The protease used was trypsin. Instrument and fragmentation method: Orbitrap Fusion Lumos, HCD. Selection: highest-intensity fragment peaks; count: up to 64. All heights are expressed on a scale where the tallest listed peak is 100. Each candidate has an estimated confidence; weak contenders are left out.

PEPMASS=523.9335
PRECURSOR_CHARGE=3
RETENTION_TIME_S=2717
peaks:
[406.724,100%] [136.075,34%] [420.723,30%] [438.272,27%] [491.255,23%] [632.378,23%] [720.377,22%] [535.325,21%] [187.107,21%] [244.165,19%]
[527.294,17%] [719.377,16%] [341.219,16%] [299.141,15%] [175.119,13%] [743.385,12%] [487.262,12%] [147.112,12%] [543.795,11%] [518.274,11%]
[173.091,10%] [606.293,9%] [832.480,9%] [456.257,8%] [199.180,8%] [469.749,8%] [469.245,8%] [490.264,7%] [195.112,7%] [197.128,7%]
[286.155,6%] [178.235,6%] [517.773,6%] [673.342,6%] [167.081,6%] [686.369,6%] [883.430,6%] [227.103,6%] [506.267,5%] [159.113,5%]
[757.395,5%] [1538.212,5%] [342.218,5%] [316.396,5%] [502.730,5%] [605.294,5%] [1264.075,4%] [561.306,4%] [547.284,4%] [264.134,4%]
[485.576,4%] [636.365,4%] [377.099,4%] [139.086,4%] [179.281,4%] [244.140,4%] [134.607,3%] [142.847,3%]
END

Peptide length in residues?
Residues: 14.

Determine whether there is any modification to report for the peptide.
Yes. What should be reported: phosphorylation on S7.

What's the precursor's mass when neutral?
1568.779 Da [(m/z − 1.00728) × 3].

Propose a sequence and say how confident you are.
GRLEAFS[Phospho]PPPPPPK
Confidence: confident

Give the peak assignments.
147.112 (y1), 244.165 (y2), 341.219 (y3), 438.272 (y4), 535.325 (y5), 632.378 (y6), 456.257 (b4), 527.294 (b5), 743.385 (b7-H3PO4), 420.723 (b8-H3PO4++), 469.245 (b9-H3PO4++), 517.773 (b10-H3PO4++), 469.749 (b9-H3PO4++ isotope)

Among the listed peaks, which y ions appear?
y1, y2, y3, y4, y5 and y6.

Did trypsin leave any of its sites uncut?
1 altogether: after R2.

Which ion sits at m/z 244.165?
The peak at m/z 244.165 is assigned to y2, which represents the last 2 residues (PK), charge 1+.

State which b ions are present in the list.
b4 and b5.